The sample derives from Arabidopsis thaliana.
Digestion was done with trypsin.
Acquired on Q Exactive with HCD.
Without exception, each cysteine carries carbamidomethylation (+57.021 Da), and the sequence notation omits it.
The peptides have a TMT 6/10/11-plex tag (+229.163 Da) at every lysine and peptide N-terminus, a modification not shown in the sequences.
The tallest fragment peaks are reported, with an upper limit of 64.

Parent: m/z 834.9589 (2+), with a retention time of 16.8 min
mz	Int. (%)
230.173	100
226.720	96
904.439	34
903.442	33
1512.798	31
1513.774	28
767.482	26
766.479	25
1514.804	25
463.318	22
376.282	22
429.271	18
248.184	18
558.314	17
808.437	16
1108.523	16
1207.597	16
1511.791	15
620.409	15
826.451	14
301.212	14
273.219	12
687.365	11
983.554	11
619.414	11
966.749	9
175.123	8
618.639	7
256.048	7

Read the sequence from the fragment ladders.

The precursor is at m/z 834.9589, its charge is 2+, and its neutral mass is 1667.903 Da.

y-ion ladder, read starting at the C-terminus, from H2O plus a proton (19.018):
y1 376.282: +357.264 = K(+229.16)
y2 463.318: +87.036 = S
y 619.414: +156.096 = a gap (could be R, or G + V, in either order)
y 766.479: +147.065 = F
From the final y ion to the whole peptide (MH+): 902.43 = an unassigned stretch

From a start of one proton (1.007), the b ions read from the N-terminal end:
b1 301.212: +300.205 = A with the terminal +229.16
b2 429.271: +128.059 = Q
b3 558.314: +129.043 = E
b4 687.365: +129.051 = E
b6 903.442: +216.077 = a gap (could be D + T, or E + S, in either order)

Result: AQEE[216.077 Da]F[156.096 Da]SK, incomplete where a mass is shown.

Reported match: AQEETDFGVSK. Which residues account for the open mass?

- TD: calculated 216.075, observed 216.077
- GV: calculated 156.090, observed 156.096
Whole peptide: calculated 1667.877 Da, measured 1667.903.

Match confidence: 0.99
Peak labels: 230.173 whole tag, 904.439 b6 M+1, 903.442 b6, 766.479 y5, 463.318 y2, 376.282 y1, 429.271 b2, 558.314 b3, 826.451 prec-17^2+, 301.212 b1, 273.219 a1, 687.365 b4, 619.414 y4